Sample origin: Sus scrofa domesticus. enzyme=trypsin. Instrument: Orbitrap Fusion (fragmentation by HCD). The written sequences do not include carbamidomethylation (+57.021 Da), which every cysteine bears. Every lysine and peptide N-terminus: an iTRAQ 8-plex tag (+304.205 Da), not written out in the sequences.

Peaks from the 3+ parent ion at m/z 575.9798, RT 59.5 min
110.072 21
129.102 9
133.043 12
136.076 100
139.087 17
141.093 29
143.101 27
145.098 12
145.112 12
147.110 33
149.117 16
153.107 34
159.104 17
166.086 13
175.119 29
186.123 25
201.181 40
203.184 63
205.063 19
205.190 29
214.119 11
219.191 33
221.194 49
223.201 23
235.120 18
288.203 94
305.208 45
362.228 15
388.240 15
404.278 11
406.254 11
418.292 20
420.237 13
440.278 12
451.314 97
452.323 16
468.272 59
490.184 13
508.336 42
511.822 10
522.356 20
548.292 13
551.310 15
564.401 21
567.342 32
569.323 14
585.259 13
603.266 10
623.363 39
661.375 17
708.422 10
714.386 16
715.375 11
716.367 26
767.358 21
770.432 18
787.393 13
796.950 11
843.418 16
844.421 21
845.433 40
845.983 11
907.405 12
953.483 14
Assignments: 136.08 -> imm. Y; 440.28 -> a1; 451.31 -> y1; 468.27 -> b1; 508.34 -> y2; 567.34 -> b2; 623.36 -> y3; 714.39 -> b3; 770.43 -> y4; 843.42 -> b4
Top hit: YVM(ox)ELFDGK
P(correct): 99%
Other possibilities: none
Mods: oxidation on M3 | Formula: C65[13C]14H124N16[15N]2O22S | Explained intensity: 27% | Bond coverage: 8 of 8 | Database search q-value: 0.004 | Precursor neutral mass: 1724.918 Da | Residues whose order the peaks leave open: none